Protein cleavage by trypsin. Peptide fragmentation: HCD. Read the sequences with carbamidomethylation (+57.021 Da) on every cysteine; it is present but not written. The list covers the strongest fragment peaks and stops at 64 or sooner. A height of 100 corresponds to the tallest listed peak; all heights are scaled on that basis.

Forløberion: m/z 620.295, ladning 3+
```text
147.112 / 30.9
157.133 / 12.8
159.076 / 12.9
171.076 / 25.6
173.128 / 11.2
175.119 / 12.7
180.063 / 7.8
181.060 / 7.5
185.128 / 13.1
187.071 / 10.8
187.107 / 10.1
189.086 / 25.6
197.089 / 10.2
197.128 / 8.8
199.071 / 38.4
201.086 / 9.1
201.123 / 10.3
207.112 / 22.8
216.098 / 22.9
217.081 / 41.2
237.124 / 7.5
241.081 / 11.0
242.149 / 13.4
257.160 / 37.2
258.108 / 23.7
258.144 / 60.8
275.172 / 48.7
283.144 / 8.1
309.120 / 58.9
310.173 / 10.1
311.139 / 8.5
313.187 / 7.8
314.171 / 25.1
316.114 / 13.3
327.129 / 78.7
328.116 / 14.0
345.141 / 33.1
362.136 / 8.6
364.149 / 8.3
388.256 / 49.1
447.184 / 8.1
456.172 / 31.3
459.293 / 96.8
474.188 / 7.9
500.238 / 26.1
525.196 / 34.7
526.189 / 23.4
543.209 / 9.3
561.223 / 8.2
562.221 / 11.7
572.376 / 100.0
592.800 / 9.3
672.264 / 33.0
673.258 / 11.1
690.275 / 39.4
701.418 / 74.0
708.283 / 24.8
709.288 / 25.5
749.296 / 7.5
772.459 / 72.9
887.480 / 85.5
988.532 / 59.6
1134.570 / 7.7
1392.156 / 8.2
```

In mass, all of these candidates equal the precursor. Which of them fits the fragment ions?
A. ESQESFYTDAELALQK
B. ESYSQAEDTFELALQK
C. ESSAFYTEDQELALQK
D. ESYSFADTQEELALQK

Best fit: A

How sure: 99%
Annotated peaks: 147.112 [y1], 157.133 [internal LA-CO], 159.076 [internal DA-CO], 185.128 [internal LA], 187.071 [internal DA], 189.086 [a2], 199.071 [b2-H2O], 201.086 [internal AE], 216.098 [internal SQ], 217.081 [b2], 242.149 [internal LQ], 257.160 [y2-H2O], 258.108 [internal QE], 258.144 [y2-NH3], 275.172 [y2], 283.144 [internal FY-CO], 311.139 [internal FY], 313.187 [internal ALQ], 314.171 [internal AEL], 316.114 [internal DAE], 327.129 [b3-H2O], 328.116 [b3-NH3], 345.141 [b3], 364.149 [internal ESF], 388.256 [y3], 456.172 [b4-H2O], 459.293 [y4], 474.188 [b4], 543.209 [b5-H2O], 572.376 [y5], 690.275 [b6-H2O], 701.418 [y6], 708.283 [b6], 772.459 [y7], 887.480 [y8], 988.532 [y9], 1134.570 [y10-NH3]